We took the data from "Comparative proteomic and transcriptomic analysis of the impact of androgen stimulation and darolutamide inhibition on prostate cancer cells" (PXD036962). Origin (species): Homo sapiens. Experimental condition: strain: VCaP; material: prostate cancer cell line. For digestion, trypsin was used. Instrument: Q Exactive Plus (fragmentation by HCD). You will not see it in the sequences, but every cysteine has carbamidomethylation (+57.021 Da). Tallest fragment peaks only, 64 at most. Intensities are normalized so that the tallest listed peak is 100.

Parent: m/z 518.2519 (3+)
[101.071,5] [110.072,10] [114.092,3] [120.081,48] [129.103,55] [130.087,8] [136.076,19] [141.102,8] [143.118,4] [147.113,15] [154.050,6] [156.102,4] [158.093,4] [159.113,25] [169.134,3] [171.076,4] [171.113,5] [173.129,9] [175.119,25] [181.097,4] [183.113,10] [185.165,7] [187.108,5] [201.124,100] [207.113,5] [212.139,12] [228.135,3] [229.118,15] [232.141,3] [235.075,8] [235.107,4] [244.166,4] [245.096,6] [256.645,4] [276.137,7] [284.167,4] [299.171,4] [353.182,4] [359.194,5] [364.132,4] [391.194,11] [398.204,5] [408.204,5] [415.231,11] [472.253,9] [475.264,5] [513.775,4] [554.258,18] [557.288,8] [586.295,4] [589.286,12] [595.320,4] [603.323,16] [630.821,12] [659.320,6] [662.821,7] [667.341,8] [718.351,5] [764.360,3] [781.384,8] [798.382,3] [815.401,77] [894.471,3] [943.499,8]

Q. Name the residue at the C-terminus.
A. Arginine, symbol R.

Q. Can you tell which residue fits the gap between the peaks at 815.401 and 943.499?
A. Spacing 128.098 -> lysine (K), residue mass 128.095.

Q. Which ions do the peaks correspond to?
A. 175.119 [y1]; 475.264 [y4]; 603.323 [y5]; 718.351 [y6]; 815.401 [y7]; 408.204 [y7^2+]; 943.499 [y8]; 472.253 [y8^2+]; 589.286 [y10^2+]; 662.821 [y11^2+]; 229.118 [b2]; 158.093 [y1-17]; 586.295 [y5-17]; 798.382 [y7-17]; 557.288 [y10-64^2+]; 630.821 [y11-64^2+]; 201.124 [a2]; 207.113 [internal FS-28]; 235.075 [internal SM[+15.9949]]; 235.107 [internal FS]; 276.137 [internal M[+15.9949]K]; 101.071 [imm. Q]; 120.081 [imm. F]

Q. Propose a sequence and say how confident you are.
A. DLFSM[+15.9949]KPDQSNVR (99%)
Another precursor seems to contribute: KTGQPM[+15.9949]INLYTDR, charge 3, m/z 518.27; its peaks: 391.194 [y3]; 415.231 [b4]; 554.258 [y4]; 659.320 [b6]; 667.341 [y5]; 781.384 [y6]; 894.471 [y7]